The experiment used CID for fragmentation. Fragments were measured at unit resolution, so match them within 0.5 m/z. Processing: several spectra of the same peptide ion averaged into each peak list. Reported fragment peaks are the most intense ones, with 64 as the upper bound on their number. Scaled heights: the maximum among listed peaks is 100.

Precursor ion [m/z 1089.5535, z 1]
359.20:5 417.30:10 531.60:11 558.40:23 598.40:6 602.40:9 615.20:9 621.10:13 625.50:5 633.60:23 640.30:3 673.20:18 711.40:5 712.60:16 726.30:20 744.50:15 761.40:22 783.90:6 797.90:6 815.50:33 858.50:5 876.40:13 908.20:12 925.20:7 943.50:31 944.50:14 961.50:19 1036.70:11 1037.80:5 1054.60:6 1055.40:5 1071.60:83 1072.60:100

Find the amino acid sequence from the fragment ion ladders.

With a charge of 1+, the precursor at m/z 1089.5535 amounts to 1088.546 Da as a neutral molecule.

Take water plus a proton (19.018) as the start and read the y series from the C-terminus:
y 417.30: +398.28 = a gap, not read here
y 761.40: +344.10 = a gap, not read here
y 876.40: +115.00 = D
From the final y ion to the whole peptide (MH+): 213.15 = possibly G + R, or N + V

Beginning at a proton (1.007), read the b ions from the N-terminus:
b 558.40: +557.39 = a gap, not read here
b 673.20: +114.80 = D
b 744.50: +71.30 = A
b 815.50: +71.00 = A
b 943.50: +128.00 = K/Q
Gap from the last b ion to MH+ - H2O: 128.04 = K/Q

Joining the ladders at b 558.40 and y 761.40: 229.24 = possibly D + N, or K/Q + T

Reading, N- to C-terminus: [213.15 Da]D[229.24 Da]DAA(K/Q)(K/Q) (unresolved stretches are given as masses).

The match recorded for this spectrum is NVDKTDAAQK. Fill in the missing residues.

The gap of 213.15 is NV, calculated 213.111.
The gap of 229.24 is KT, calculated 229.143.
Calculated mass 1088.546 Da; observed 1088.546 Da.

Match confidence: firm
Assignments: y4 417.30, b5 558.40, b6 673.20, b7-H2O 726.30, b7 744.50, y7 761.40, b8 815.50, y8 876.40, b9 943.50, b9 13C 944.50, precursor-H2O 1071.60, precursor-NH3 1072.60